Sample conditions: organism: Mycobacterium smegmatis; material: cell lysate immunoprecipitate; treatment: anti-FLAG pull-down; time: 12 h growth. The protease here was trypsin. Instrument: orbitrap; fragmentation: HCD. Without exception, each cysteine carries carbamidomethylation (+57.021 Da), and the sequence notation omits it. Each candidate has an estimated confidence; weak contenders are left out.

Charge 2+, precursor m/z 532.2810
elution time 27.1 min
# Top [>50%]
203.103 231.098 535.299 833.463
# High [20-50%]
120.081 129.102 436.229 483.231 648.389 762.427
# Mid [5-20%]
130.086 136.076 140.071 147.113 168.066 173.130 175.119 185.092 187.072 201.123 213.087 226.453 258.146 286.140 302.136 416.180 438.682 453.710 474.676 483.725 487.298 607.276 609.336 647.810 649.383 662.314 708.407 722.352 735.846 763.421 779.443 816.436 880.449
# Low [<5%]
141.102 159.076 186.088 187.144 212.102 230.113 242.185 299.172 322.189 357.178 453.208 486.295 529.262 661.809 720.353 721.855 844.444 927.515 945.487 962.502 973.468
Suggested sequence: TEANIVNFR
Confidence in the match: 99%
Other candidates: none in contention
Mods: none
Chemical formula: C46H74N14O15
Monoisotopic mass: 1062.5458 Da
Backbone bonds with an ion: 8 of 8
Precursor neutral mass: 1062.547 Da
Marked peaks: 120.081 Imm-F, 175.119 y1, 186.088 internal AN, 203.103 a2, 213.087 b2-18, 231.098 b2, 299.172 internal ANI, 302.136 b3, 322.189 y2, 416.180 b4, 436.229 y3, 529.262 b5, 535.299 y4, 648.389 y5, 762.427 y6, 816.436 y7-17, 833.463 y7, 945.487 y8-17, 962.502 y8